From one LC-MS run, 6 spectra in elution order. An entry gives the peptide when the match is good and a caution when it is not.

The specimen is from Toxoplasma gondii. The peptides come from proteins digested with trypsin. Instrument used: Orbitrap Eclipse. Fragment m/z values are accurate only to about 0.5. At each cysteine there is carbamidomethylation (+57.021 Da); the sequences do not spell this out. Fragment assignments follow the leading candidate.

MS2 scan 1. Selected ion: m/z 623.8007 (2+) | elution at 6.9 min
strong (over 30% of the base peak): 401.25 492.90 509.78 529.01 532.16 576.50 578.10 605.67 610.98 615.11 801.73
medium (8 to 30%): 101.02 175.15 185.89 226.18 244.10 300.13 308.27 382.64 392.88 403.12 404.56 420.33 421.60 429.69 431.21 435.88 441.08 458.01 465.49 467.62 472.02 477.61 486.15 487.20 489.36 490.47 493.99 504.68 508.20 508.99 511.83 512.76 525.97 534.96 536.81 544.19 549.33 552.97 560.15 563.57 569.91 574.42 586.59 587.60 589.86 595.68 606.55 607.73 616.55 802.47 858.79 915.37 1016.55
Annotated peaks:
- 465.49: y_10(2+)
- 489.36: y_5
- 508.99: y_11(2+)
- 576.50: y_6
- 615.11: p-18(2+)
- 801.73: y_8
- 858.79: y_9
- 1016.55: y_11
ID: ETSAGPQSSSAPK
Probability: 0.55
Competing matches: -

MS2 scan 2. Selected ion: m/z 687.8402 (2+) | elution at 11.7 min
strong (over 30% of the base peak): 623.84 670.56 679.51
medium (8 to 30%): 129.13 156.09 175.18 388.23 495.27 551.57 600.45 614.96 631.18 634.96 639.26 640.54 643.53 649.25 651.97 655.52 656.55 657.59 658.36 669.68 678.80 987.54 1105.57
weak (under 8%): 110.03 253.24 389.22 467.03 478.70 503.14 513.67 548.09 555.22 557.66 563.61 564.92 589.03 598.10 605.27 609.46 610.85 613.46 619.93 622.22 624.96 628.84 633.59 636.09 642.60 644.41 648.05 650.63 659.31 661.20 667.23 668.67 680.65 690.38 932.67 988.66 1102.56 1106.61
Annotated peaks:
- 175.18: y_1
- 253.24: b_2-17
- 388.23: y_3
- 389.22: y_3 isotope
- 551.57: b_10(2+)
- 678.80: p-18(2+)
- 987.54: b_9
- 988.66: b_9 isotope
- 1105.57: y_10
- 1106.61: y_10 isotope
ID: IRGESNQSDNVR
Probability: 0.80
Competing matches: -

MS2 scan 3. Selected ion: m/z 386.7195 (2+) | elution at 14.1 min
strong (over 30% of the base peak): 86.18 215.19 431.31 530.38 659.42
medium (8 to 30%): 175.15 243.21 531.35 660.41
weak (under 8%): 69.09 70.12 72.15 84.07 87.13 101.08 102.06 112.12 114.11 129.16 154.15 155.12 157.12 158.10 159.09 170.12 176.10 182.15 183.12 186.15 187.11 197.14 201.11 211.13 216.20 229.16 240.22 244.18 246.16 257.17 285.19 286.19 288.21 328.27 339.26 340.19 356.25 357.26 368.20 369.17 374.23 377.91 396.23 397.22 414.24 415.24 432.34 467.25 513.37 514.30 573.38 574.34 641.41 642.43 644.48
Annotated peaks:
- 72.15: Imm-V
- 158.10: y_1-17
- 175.15: y_1
- 215.19: a_2
- 229.16: y_2-17
- 243.21: b_2
- 246.16: y_2
- 356.25: y_3-18
- 357.26: y_3-17
- 374.23: y_3
- 414.24: y_4-17
- 415.24: y_4-17 isotope
- 431.31: y_4
- 432.34: y_4 isotope
- 513.37: y_5-17
- 514.30: y_5-17 isotope
- 530.38: y_5
- 531.35: y_5 isotope
- 641.41: y_6-18
- 659.42: y_6
- 660.41: y_6 isotope
ID: IEVGQAR
Probability: 0.98
Competing matches: -
PTMs: none
Calculated monoisotopic mass: 771.4239 Da
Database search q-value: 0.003
Order not shown by the fragments: none

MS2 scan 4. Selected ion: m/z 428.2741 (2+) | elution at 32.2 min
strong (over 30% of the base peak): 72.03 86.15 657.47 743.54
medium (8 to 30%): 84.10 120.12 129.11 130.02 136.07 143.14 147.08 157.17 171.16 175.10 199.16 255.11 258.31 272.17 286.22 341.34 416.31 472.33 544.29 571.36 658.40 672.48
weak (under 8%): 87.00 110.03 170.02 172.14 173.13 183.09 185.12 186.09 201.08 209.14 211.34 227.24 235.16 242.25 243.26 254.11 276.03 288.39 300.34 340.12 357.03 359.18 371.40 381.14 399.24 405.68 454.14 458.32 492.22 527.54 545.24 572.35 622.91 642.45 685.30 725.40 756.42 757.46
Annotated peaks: -
ID: not identified

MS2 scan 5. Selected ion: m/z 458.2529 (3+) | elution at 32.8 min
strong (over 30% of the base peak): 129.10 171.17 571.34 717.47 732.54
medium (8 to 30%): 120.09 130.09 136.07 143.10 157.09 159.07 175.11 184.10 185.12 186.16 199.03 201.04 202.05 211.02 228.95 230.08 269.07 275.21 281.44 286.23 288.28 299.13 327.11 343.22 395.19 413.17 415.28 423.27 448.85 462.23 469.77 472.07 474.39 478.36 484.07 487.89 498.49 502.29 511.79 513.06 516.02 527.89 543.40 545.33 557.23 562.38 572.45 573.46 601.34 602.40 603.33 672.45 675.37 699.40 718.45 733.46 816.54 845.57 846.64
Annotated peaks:
- 129.10: y_1-18
- 230.08: b_2
- 275.21: y_2
- 343.22: b_3
- 423.27: y_8(2+)
- 516.02: y_10(2+)
- 562.38: y_5
- 675.37: y_6
- 732.54: y_7
- 733.46: y_7 isotope
- 845.57: y_8
- 846.64: y_8 isotope
ID: NDLGQLGLGTEKK
Probability: 0.95
Competing matches: -
PTMs: none
Calculated monoisotopic mass: 1371.7358 Da
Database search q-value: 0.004
Order not shown by the fragments: N1-D2, G4-Q5, G9-E11

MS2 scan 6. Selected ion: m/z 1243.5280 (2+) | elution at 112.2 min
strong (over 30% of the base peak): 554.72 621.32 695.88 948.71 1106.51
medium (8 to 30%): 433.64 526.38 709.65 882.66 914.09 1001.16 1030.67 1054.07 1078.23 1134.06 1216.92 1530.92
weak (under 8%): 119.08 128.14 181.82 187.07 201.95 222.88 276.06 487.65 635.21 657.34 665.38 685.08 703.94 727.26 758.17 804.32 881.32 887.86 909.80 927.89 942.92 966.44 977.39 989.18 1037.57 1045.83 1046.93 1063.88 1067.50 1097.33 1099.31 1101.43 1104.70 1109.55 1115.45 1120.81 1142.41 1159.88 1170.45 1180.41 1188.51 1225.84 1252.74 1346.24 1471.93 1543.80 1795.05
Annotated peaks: -
ID: none found